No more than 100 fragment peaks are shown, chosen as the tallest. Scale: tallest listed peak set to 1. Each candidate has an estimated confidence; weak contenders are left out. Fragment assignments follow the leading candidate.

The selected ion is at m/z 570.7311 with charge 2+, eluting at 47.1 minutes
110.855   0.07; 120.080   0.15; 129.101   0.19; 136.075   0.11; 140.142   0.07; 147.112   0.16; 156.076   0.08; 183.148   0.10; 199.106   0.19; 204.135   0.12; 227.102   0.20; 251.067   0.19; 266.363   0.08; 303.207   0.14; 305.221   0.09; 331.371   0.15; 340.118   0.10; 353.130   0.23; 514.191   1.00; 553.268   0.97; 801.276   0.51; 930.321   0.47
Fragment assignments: y9++ (514.191) | y7 (801.276) | y8 (930.321) | y3 (353.130) | internal-PE (227.102) | y1-H2O (129.101) | internal-PE-CO (199.106) | y1 (147.112) | y2 (204.135) | a2 (183.148)
Likeliest peptide: LPEC[Methylthio]EAVC[Methylthio]GK (99%)
Modified residues: methylthio (MMTS) blocking on C4 and methylthio (MMTS) blocking on C8; Calculated mass: 1139.4483 Da; Precursor error: -0.6 ppm; Share of listed intensity explained: 59%; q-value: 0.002

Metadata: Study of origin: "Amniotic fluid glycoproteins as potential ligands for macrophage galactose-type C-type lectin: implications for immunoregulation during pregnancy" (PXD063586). Sample from Homo sapiens. Digestion protease: trypsin. These spectra were measured on Orbitrap Exploris 480.